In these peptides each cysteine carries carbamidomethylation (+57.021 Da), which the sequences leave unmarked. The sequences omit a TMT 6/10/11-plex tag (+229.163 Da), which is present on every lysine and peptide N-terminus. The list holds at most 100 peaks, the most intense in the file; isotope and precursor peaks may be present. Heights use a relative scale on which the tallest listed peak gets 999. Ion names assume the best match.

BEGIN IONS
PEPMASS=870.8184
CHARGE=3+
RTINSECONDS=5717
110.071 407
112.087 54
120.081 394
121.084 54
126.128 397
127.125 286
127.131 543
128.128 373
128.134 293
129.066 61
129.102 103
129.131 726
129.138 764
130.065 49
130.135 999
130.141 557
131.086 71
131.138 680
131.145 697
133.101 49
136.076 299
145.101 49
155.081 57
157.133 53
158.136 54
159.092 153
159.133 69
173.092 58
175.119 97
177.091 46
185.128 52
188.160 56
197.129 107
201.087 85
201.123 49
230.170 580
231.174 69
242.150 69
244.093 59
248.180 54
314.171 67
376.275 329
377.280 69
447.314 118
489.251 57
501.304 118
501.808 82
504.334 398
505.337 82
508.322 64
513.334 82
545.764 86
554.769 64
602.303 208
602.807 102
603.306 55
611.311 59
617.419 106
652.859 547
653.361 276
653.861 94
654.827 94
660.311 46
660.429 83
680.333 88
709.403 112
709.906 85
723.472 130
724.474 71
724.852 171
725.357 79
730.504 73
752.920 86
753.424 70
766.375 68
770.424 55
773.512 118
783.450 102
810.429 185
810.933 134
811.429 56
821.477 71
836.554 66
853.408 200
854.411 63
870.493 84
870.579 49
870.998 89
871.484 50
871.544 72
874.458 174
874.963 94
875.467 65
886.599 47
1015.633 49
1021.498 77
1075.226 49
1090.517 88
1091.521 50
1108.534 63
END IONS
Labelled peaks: 376.275 [y1+] | 447.314 [y2+] | 504.334 [y3+] | 617.419 [y4+] | 730.504 [y5+] | 766.375 [b4+] | 853.408 [b5+] | 1021.498 [b7+] | 1108.534 [b8+] | 1090.517 [b8-H2O+] | 242.150 [int LGA] | 136.076 [Y immonium] | 230.170 [intact tag] | 126.128 [reporter] | 127.125 [reporter] | 127.131 [reporter] | 128.128 [reporter] | 128.134 [reporter] | 129.131 [reporter] | 129.138 [reporter] | 130.135 [reporter] | 130.141 [reporter] | 131.138 [reporter] | 131.145 [reporter] | 231.174 [intact tag 13C] | 377.280 [y1+ 13C] | 505.337 [y3+ 13C] | 854.411 [b5+ 13C] | 1091.521 [b8-H2O+ 13C]
Potential peptides:
1. NVCYSPASISSALAMVLLGAK (confidence 0.99)
Theoretical neutral mass: 2609.4327 Da; Error: +0.3 ppm; Share of listed intensity explained: 56%; Protein match: Leukocyte elastase inhibitor (Serpinb9, O08797); Organism: Mus musculus; Residues the ladder does not order: N1-Y4, P6-A7, I9-V16

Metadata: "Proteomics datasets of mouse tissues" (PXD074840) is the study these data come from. Taxonomy: Mus musculus. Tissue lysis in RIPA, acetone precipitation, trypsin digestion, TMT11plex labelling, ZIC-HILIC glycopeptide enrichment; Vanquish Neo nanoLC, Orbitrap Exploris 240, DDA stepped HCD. Sample conditions: strain: C57BL/6N; sex: male and female mixed in TMT set. The digesting enzyme was trypsin. Measured on Orbitrap Exploris 240 (HCD).